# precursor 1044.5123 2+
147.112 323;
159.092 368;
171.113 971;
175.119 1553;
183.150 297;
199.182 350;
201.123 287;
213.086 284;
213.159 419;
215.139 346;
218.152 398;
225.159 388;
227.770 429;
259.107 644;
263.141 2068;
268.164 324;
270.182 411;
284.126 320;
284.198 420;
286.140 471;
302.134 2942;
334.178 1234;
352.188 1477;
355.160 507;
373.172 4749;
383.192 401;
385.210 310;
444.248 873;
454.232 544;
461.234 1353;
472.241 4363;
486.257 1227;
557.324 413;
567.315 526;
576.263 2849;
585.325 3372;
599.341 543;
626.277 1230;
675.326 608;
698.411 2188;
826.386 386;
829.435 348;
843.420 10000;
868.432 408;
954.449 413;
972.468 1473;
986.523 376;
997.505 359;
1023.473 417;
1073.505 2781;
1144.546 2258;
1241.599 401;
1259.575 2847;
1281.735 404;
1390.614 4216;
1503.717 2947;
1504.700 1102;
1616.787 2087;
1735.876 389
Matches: {"SDVAVLLMDATEPAVDQDAK": "high, 99%"}
Modified residues: none | Elemental formula: C88H146N22O34S | Matched intensity: 80% | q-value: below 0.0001 | Species: Myxococcus xanthus | Order not shown by the fragments: S1-V3, P13-A14, Q17-D18
Ions assigned:
147.112,y1
171.113,internal-VA
201.123,y2-NH3
213.159,internal-VL
218.152,y2
268.164,internal-PAV
270.182,internal-VAV
284.126,b3-H2O
284.198,internal-AVL
286.140,internal-DVA
302.134,b3
355.160,b4-H2O
373.172,b4
383.192,internal-PAVD
385.210,internal-DVAV
444.248,a5
454.232,b5-H2O
461.234,y4
472.241,b5
567.315,b6-H2O
576.263,y5
585.325,b6
626.277,internal-PAVDQD
675.326,y6
698.411,b7
826.386,y8-NH3
829.435,b8
843.420,y8
954.449,y9-H2O
972.468,y9
997.505,b10-H2O
1073.505,y10
1144.546,y11
1259.575,y12
1390.614,y13
1503.717,y14
1616.787,y15

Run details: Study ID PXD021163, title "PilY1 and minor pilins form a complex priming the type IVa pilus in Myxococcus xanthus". Sample organism: Myxococcus xanthus DK 1622. The sample: strain: DK1622 derivative. The protease here was trypsin. The instrument used was Q Exactive.